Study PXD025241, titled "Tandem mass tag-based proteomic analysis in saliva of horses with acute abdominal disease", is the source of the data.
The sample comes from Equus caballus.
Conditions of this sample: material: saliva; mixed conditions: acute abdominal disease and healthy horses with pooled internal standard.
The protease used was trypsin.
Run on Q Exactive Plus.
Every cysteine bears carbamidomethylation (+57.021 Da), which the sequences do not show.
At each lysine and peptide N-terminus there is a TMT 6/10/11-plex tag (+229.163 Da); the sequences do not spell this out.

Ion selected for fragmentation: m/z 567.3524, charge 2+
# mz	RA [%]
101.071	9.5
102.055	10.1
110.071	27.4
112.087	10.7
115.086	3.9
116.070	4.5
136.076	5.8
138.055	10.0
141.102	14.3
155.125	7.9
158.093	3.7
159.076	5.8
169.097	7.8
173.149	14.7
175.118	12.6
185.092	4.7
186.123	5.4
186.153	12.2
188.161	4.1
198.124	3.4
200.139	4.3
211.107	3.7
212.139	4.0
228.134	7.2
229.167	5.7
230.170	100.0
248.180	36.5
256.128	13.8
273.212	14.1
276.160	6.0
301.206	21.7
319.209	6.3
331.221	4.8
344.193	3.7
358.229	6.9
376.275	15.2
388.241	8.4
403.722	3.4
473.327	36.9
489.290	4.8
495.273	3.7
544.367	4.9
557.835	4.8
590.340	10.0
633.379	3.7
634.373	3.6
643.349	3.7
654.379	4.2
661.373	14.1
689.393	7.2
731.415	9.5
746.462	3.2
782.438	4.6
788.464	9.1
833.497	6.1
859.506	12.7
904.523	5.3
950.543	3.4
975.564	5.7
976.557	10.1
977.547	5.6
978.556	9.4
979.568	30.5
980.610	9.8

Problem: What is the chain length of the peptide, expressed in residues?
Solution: Its length is 7 residues.

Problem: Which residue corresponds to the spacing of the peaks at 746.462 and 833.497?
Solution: Gap of 87.035 observed, consistent with residue mass 87.032 for serine (S).

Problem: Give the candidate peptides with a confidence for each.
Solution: ASTTAPK
Chance of being right: 99%
Also possible: n/a

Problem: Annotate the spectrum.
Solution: 230.17 (cleaved tag), 473.33 (y2), 301.21 (b1), 376.28 (y1), 273.21 (a1), 661.37 (b5), 590.34 (b4), 388.24 (b2), 833.50 (y6), 544.37 (y3), 489.29 (b3), 633.38 (a5), 643.35 (b5-H2O), 746.46 (y5)

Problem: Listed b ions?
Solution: b1, b2, b3, b4 and b5.